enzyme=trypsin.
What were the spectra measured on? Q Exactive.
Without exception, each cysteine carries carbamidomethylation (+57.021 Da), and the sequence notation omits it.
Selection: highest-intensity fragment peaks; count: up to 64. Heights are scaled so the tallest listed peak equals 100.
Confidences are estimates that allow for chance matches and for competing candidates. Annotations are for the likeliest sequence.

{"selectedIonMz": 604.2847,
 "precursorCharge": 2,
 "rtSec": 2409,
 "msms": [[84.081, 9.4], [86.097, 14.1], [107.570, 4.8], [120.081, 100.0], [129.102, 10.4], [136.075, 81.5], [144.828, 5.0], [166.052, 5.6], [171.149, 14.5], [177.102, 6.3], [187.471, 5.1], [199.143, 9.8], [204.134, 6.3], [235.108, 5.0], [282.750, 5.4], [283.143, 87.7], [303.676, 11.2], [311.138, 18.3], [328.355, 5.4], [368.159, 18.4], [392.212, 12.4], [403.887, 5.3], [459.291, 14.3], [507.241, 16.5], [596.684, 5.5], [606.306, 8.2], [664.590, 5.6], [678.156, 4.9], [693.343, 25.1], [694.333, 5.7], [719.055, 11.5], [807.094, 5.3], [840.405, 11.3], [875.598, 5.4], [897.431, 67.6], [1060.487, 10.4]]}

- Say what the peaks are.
  204.134 y2 +GK | 392.212 y4 +ST | 507.241 y5 +D | 606.306 y6 +V | 693.343 y7 +S | 840.405 y8 +F | 897.431 y9 +G | 1060.487 y10 +Y | 311.138 b2 +FY | 368.159 b3 +G | 129.102 y1-H2O | 283.143 a2 | 235.108 int FS | 84.081 imm(K-NH3) | 120.081 imm(F) | 136.075 imm(Y)

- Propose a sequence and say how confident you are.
  FYGFSVDSTGK 99%

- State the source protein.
  Esterase, SGNH hydrolase-type (DDB_G0287647, Q54K12), residues 194 to 204.

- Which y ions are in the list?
  y2, y4, y5, y6, y7, y8, y9 and y10.